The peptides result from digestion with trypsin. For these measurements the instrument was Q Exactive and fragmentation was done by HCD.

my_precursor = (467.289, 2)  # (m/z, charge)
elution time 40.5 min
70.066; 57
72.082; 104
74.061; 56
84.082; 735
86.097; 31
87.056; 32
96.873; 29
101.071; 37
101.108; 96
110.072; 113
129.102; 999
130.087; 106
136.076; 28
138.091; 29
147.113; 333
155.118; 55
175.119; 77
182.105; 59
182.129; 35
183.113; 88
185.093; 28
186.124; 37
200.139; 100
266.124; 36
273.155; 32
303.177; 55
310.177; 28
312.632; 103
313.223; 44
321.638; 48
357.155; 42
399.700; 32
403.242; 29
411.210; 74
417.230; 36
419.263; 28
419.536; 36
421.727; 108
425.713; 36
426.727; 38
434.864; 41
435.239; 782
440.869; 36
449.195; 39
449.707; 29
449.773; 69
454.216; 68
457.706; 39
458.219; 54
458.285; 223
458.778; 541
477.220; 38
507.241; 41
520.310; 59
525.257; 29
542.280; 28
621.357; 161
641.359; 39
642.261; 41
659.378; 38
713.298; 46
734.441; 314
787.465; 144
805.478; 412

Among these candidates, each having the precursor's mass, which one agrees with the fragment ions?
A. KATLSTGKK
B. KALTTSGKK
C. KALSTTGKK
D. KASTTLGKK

Select B (KALTTSGKK). b and y ions matched in the spectrum: 8 for A, 11 for B, 9 for C and 7 for D.

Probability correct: 99%
Identified fragments: y1 147.113 | y4 419.263 | y5 520.310 | y6 621.357 | y7 734.441 | y8 805.478 | y8^2 403.242 | b2 200.139 | b3 313.223 | b7 659.378 | b8 787.465 | y1-18 129.102 | y1-17 130.087 | b2-18 182.129 | b2-17 183.113 | b7-18 641.359 | a1 101.108 | p-18^2 458.285 | p-17^2 458.778 | int(SGK) 273.155 | immonium T 74.061 | immonium K-17 84.082 | immonium L/I 86.097